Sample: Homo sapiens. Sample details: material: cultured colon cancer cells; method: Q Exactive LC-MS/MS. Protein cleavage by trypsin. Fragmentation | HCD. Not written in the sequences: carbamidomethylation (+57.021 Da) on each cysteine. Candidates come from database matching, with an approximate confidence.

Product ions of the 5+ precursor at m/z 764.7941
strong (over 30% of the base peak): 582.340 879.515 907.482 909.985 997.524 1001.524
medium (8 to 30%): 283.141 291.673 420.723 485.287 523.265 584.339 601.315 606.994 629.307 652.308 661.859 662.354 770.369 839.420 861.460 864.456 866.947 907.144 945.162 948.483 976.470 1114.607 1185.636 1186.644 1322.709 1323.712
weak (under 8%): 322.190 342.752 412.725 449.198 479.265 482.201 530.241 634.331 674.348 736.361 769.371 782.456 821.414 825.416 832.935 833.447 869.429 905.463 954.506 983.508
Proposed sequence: MLLHSEQHPGQLKDNVSSPGGATIHALHVLESGGFR [fairly high, 90%]
Modified residues: none
Elemental formula: C166H263N51O51S
Calculated mass: 3818.9275 Da
Precursor error: +1.7 ppm
Share of listed intensity explained: 45%
Backbone bonds with an ion: 14 of 35
Protein match: Pyrroline-5-carboxylate reductase 1, mitochondrial (PYCR1, P32322)
Residues: 216-251
Order taken from the database: M1-Q7, P9-S18, G21-T23, V29-L30, S32-G34, F35-R36
Marked peaks:
int PGQ	283.141
y2	322.190
y13+++	479.265
int HSEQ	482.201
y5	523.265
y18+++	606.994
y6	652.308
y12++	661.859
y16++	832.935
b7	839.420
y17++	861.460
y8	864.456
b16-H2O++	905.463
y18++	909.985
b8	976.470
y9-H2O	983.508
y9	1001.524
y10	1114.607
y11	1185.636
y11 13C	1186.644
y12	1322.709
y12 13C	1323.712